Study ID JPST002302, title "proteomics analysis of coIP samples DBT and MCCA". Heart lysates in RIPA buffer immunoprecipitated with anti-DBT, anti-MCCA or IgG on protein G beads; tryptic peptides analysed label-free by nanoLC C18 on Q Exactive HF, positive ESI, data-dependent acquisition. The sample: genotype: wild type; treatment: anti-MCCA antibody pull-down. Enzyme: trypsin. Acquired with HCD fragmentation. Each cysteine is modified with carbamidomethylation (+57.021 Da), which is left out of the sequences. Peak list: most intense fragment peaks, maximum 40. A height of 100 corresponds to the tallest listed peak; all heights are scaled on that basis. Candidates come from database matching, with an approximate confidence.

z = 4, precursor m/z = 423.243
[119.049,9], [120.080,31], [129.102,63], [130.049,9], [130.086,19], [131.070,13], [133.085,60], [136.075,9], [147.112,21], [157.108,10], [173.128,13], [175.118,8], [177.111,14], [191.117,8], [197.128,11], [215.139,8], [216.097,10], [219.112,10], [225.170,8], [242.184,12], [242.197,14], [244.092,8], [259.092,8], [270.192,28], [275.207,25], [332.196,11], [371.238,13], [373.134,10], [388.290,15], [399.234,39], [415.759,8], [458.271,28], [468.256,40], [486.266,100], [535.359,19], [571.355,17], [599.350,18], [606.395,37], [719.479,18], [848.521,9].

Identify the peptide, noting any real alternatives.
RIESLNEEIAFLKK
Estimated probability: 99%
Other contenders: -

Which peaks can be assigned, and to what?
y1	147.112
y2	275.207
y3	388.290
y4	535.359
y5	606.395
y6	719.479
y7	848.521
b2	270.192
b3	399.234
b4	486.266
b5	599.350
y1-H2O	129.102
y1-NH3	130.086
y7-H2O²⁺	415.759
b3-H2O²⁺	191.117
b4-H2O	468.256
a2	242.197
a3	371.238
a4	458.271
a5	571.355
int(NE-CO)	216.097
int(AF)	219.112
int(LK)	242.184
int(NE)	244.092
int(EE)	259.092
int(IAF)	332.196
int(NEE)	373.134
imm. F	120.080